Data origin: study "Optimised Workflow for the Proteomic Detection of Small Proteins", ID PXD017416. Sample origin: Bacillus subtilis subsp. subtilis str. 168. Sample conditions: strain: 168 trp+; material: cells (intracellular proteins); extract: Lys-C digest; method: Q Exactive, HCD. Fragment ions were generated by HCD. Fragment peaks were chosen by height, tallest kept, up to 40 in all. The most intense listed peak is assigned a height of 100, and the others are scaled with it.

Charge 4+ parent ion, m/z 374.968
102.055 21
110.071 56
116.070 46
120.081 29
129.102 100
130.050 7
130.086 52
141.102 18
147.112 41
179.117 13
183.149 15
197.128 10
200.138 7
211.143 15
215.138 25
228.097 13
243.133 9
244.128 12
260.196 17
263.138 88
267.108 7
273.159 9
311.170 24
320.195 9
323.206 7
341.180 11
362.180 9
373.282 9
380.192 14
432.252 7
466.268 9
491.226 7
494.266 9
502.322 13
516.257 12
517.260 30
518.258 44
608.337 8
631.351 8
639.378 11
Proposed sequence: M(ox)LNIKEIHELIK, 0.90
PTMs: oxidation on M1 | Calculated mass: 1495.8432 Da | Share of listed intensity explained: 46% | Bonds covered: 5 of 11 | Species: Bacillus subtilis | Precursor neutral mass: 1495.843 Da
Marked peaks:
102.06  imm(E)
110.07  imm(H)
129.10  y_1-H2O
130.09  y_1-NH3
147.11  y_1
197.13  b_2-CH4SO
260.20  y_2
311.17  b_3-CH4SO
320.20  y_5++
362.18  int. EIH-H2O
373.28  y_3
380.19  int. EIH
432.25  y_7-H2O++
502.32  y_4
639.38  y_5